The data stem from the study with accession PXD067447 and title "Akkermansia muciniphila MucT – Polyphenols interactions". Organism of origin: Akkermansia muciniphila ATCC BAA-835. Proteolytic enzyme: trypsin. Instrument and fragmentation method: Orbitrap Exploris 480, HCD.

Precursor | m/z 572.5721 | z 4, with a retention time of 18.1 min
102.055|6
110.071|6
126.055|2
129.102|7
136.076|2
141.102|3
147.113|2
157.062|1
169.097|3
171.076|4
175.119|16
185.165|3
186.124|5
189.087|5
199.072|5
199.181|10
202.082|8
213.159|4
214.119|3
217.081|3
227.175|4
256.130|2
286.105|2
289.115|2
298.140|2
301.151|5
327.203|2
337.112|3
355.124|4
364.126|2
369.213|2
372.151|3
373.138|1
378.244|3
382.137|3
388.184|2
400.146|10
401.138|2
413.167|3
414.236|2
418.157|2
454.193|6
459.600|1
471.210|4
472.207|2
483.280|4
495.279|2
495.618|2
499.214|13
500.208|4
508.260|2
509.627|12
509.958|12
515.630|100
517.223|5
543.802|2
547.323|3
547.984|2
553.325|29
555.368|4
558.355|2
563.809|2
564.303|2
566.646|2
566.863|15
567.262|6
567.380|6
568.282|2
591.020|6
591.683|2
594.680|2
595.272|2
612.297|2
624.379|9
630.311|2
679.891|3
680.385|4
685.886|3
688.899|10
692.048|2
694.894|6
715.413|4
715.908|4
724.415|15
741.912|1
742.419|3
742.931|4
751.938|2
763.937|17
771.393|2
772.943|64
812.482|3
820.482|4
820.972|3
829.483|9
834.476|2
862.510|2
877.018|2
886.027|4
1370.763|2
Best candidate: ESSNVILPAEDGKLRPHLRR
How sure: almost certain, 99%
PTMs: none; Formula: C98H167N33O30; Error: +1.6 ppm; Cleavages seen: 10 of 19; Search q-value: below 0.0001; From protein: L-glutamate gamma-semialdehyde dehydrogenase (Amuc_2066, B2UPA5); Protein positions: 132-151; Organism: Akkermansia muciniphila; Neutral mass: 2286.259 Da; Residues whose order the peaks leave open: E1-S2, S3-N4, G12-R19
Peak annotations: 175.119 y1; 566.863 y9++; 378.244 y9+++; 624.379 y10++; 688.899 y11++; 459.600 y11+++; 724.415 y12++; 483.280 y12+++; 772.943 y13++; 515.630 y13+++; 829.483 y14++; 553.325 y14+++; 886.027 y15++; 591.020 y15+++; 217.081 b2; 418.157 b4; 517.223 b5; 630.311 b6; 679.891 y11-H2O++; 680.385 y11-NH3++; 715.413 y12-H2O++; 715.908 y12-NH3++; 763.937 y13-H2O++; 820.482 y14-H2O++; 820.972 y14-NH3++; 877.018 y15-H2O++; 199.072 b2-H2O; 286.105 b3-H2O; 400.146 b4-H2O; 499.214 b5-H2O; 612.297 b6-H2O; 102.055 a1; 189.087 a2; 141.102 internal-PA-CO; 169.097 internal-PA; 185.165 internal-VI-CO; 186.124 internal-GK; 199.181 internal-IL-CO; 202.082 internal-SN; 213.159 internal-VI; 214.119 internal-NV; 227.175 internal-IL; 289.115 internal-SSN; 298.140 internal-PAE; 301.151 internal-SNV; 327.203 internal-NVI; 373.138 internal-AEDG; 388.184 internal-SSNV; 413.167 internal-PAED; 414.236 internal-SNVI; 110.071 imm H